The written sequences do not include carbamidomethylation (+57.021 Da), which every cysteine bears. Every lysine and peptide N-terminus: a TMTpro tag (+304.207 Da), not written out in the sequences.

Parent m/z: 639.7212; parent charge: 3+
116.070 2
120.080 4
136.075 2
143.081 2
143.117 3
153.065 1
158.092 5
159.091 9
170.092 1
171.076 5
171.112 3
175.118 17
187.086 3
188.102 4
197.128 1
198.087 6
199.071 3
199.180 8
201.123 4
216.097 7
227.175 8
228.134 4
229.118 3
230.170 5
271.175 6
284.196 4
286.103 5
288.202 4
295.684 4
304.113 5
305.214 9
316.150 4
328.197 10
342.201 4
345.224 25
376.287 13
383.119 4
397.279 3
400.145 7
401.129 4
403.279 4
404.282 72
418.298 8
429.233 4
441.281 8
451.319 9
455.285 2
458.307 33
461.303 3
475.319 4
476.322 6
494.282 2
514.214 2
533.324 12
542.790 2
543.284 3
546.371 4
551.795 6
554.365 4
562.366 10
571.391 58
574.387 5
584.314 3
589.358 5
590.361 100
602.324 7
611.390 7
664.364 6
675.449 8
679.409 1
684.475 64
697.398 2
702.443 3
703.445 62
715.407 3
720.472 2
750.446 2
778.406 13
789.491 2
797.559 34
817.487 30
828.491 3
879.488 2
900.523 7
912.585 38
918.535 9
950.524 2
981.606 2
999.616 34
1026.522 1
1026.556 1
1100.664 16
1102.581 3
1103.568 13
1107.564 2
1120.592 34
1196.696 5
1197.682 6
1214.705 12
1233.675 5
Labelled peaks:
175.118,y1
288.202,y2
345.224,y3
458.307,y4
571.391,y5
684.475,y6
797.559,y7
912.585,y8
999.616,y9
1100.664,y10
1214.705,y11
404.282,b1
590.361,b2
703.445,b3
817.487,b4
918.535,b5
1120.592,b7
1233.675,b8
158.092,y1-NH3
271.175,y2-NH3
328.197,y3-NH3
441.281,y4-NH3
554.365,y5-NH3
981.606,y9-H2O
1196.696,y11-H2O
1197.682,y11-NH3
900.523,b5-H2O
1102.581,b7-H2O
1103.568,b7-NH3
376.287,a1
562.366,a2
675.449,a3
789.491,a4
143.117,int IG-CO
171.112,int IG
188.102,int NT-CO
198.087,int NT-H2O
199.180,int II-CO
201.123,int DI-CO
216.097,int NT
227.175,int II
228.134,int IN
229.118,int DI
284.196,int LIG
286.103,int TSD-H2O
304.113,int TSD
316.150,int SDI
342.201,int DII
397.279,int ILIG
429.233,int SDII
455.285,int DIIL
159.091,Imm-W
305.214,tag ion
Proposed sequence: VWINTSDIILIGLR
Est. probability: 99%
Modifications: only the fixed ones; Precursor mass error: -0.1 ppm; Measured neutral mass: 1916.142 Da

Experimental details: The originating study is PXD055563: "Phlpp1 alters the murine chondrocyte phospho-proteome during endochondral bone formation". Derived from Mus musculus. Sample details: material: chondrocytes; extract: total protein (unenriched); fraction: 11. Enzyme used for proteolysis: trypsin. Data acquired on Orbitrap Fusion Lumos.